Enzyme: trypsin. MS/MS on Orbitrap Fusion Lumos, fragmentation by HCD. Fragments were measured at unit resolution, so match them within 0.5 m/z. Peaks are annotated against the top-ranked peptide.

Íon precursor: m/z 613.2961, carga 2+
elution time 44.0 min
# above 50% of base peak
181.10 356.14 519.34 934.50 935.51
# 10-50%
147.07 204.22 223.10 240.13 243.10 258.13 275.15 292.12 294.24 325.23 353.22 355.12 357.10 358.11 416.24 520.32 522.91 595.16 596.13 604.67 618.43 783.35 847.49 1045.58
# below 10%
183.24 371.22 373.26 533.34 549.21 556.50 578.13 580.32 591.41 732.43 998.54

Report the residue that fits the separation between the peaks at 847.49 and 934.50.
The gap amounts to 87.01; the matching residue is serine (S) at residue mass 87.03.

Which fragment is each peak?
y1+ +K 147.07
y2+ +F 294.24
y4+ +PQ 519.34
y5+ +V 618.43
y6+ +N 732.43
y7+ +D 847.49
y8+ +S 934.50
b2+ +YQ 292.12
y9-NH3+ 1045.58
y9-H2O++ 522.91
b2-NH3+ 275.15
b5-NH3+ 591.41
a5+ 580.32
precursor-H2O++ 604.67
y4+ iso1 520.32
y8+ iso1 935.51

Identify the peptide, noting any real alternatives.
YQSDNVPQFK - firm, 99%